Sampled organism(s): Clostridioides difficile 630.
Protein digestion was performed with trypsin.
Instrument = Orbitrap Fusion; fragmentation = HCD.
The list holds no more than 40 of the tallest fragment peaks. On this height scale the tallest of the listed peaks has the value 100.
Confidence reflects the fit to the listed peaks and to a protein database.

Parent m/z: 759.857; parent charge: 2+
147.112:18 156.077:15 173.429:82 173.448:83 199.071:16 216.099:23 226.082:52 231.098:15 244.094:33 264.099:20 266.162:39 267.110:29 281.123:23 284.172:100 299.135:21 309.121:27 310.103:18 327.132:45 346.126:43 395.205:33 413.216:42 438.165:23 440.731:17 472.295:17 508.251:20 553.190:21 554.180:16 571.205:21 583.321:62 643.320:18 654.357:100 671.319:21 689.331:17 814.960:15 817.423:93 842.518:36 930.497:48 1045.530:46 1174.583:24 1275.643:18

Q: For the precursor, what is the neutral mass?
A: Applying (m/z − 1.00728) × 2 yields 1517.699 Da.

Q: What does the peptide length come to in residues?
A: Number of residues: 13.

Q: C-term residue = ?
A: That is lysine (K).

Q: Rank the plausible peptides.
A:
1. ENTEDLYAGIEHK - 99%

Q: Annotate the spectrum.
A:
147.11  y1+
216.10  a2+
226.08  b2-H2O+
231.10  int. TE
244.09  b2+
266.16  y2-H2O+
267.11  int. EH
284.17  y2+
327.13  b3-H2O+
346.13  int. TED
395.21  y3-H2O+
413.22  y3+
571.21  b5-H2O+
583.32  y5+
654.36  y6+
817.42  y7+
930.50  y8+
1045.53  y9+
1174.58  y10+
1275.64  y11+